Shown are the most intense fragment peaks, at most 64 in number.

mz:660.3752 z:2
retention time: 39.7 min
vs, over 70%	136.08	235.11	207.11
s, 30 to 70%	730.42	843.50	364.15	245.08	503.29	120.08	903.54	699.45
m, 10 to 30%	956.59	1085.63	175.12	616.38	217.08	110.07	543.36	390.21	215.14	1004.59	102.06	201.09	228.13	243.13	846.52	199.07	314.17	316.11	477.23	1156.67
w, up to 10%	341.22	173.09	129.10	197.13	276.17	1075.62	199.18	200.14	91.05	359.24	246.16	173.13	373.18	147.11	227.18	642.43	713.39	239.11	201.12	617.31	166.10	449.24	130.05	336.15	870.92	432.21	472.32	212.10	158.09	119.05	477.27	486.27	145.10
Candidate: YAELLNILNTR (90%)
Modifications: none
Calculated mass: 1318.7245 Da
Precursor mass error: +8.6 ppm
Share of listed intensity explained: 67%
Cleavages seen: 10 of 10
Protein match: AAA ATPase (Cthe_2418, A3DI41)
Protein positions: 275-285
Taxon: Acetivibrio thermocellus
Precursor neutral mass: 1318.736 Da
Order taken from the database: none
Peak labels: 175.12 -> y1 | 276.17 -> y2 | 390.21 -> y3 | 503.29 -> y4 | 616.38 -> y5 | 730.42 -> y6 | 843.50 -> y7 | 956.59 -> y8 | 1085.63 -> y9 | 1156.67 -> y10 | 235.11 -> b2 | 364.15 -> b3 | 477.23 -> b4 | 158.09 -> y1-NH3 | 373.18 -> y3-NH3 | 486.27 -> y4-NH3 | 713.39 -> y6-NH3 | 207.11 -> a2 | 336.15 -> a3 | 449.24 -> a4 | 173.09 -> AE-CO internal | 199.18 -> LL-CO internal | 200.14 -> LN-CO internal | 201.09 -> AE internal | 215.14 -> EL-CO internal | 227.18 -> LL internal | 228.13 -> LN internal | 243.13 -> EL internal | 314.17 -> AEL internal | 341.22 -> LLN internal | 102.06 -> E immonium | 136.08 -> Y immonium

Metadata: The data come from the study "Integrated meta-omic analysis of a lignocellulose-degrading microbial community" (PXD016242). Sample conditions: organism: SEM1b microbial consortium (Ruminiclostridium thermocellum, Coprothermobacter proteolyticus, Methanothermobacter thermautotrophicus and others); material: cells from culture; medium: spruce cellulose medium; time: 13 h. Cleavage enzyme: trypsin. Which instrument and fragmentation? Q Exactive and HCD.